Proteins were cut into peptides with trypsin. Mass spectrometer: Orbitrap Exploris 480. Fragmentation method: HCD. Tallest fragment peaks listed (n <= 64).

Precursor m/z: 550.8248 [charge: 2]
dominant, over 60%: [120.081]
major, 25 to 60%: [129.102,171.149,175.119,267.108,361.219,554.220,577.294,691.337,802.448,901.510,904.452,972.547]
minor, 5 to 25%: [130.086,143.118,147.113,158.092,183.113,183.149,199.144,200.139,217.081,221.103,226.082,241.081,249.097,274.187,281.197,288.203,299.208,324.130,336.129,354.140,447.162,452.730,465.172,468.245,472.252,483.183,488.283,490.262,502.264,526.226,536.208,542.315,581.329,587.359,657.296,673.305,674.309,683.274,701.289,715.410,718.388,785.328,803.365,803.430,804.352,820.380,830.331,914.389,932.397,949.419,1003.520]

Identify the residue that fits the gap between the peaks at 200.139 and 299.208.
The match is valine (V): gap 99.069, residue mass 99.068.

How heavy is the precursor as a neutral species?
1099.635 Da; that is (m/z − 1.00728) times 2.

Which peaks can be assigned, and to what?
y1 at 175.119, y2 at 288.203, y4 at 488.283, y6 at 715.410, y7 at 802.448, y8 at 901.510, y9 at 972.547, b2 at 200.139, b3 at 299.208, y1-NH3 at 158.092, b2-NH3 at 183.113, b3-H2O at 281.197, prec-NH3^2 at 542.315

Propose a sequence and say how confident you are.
{"KAVSQVAELR": "firm"}

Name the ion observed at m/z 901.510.
The peak at m/z 901.510 comes from y8, that is, the last 8 residues (VSQVAELR), charge 1+.

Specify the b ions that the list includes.
b2 and b3.